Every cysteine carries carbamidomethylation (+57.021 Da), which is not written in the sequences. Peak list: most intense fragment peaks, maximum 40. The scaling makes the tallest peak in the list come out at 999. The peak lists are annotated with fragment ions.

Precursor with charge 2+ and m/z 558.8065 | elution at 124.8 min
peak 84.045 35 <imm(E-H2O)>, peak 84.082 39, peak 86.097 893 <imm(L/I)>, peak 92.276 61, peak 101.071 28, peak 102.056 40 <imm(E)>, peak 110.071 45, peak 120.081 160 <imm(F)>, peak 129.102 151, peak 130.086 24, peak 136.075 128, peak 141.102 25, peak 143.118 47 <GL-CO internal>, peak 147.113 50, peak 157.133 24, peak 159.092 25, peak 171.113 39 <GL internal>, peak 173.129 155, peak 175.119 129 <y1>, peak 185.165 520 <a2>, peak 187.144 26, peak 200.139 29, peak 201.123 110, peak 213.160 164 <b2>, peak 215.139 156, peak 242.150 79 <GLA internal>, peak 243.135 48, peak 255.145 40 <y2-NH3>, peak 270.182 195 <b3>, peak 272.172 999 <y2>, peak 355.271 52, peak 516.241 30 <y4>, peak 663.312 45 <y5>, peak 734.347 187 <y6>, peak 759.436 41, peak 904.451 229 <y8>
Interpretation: LVGLAFEDPR (prob. 99%)
Precursor mass error: +0.8 ppm | Protein match: Heat shock protein belonging to the HSP70 family (HSP70_1, B8BQL0) | Location: 69-78 | Precursor neutral mass: 1115.598 Da

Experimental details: Log-phase biomass pooled from duplicate cultures; SDS/HEPES lysis, DTT/iodoacetamide, magnetic bead (SP3-like) cleanup, overnight trypsin digestion; reverse-phase LC-MS/MS on a Q Exactive, technical triplicate injections, spectral counting. Peptides were produced with trypsin as the protease. These spectra were measured on Q Exactive.